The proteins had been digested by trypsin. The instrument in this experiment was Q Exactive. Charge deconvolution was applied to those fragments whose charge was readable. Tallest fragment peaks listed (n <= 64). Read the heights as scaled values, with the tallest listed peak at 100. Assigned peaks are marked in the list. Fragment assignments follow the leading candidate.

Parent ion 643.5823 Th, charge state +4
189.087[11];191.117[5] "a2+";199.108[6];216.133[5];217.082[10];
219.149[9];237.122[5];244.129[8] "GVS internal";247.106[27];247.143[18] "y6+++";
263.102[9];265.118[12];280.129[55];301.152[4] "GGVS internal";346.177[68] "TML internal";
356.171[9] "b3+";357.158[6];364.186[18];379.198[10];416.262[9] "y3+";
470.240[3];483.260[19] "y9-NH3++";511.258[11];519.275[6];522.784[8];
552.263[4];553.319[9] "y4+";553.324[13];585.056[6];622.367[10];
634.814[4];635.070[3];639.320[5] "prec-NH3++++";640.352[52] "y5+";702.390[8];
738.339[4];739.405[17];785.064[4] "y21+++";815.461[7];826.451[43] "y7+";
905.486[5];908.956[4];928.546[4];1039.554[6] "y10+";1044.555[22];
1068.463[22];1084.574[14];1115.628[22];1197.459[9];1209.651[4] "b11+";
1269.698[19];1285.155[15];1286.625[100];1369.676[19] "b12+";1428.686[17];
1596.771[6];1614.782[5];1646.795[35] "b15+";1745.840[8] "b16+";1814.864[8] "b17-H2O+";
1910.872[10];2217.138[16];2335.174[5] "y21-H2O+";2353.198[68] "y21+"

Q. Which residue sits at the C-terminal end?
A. Arginine (R)

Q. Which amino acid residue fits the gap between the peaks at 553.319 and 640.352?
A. Measured gap 87.033 versus residue mass 87.032: a match to serine (S).

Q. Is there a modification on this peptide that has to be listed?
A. Yes, report carbamidomethylation on C12.

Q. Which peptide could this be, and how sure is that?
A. FAHGTMLRPVVC(+57.02)YGGVSVSHQLR (confidence 99%)

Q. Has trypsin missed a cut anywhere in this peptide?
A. No.

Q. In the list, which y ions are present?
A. y3, y4, y5, y6, y7, y10 and y21.

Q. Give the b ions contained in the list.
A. b3, b11, b12, b15 and b16.

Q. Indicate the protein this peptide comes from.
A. RNA helicase (NEMVEDRAFT_v1g88129, A7RNU5), residues 52 to 74; it is shared, with other genes numbering 1.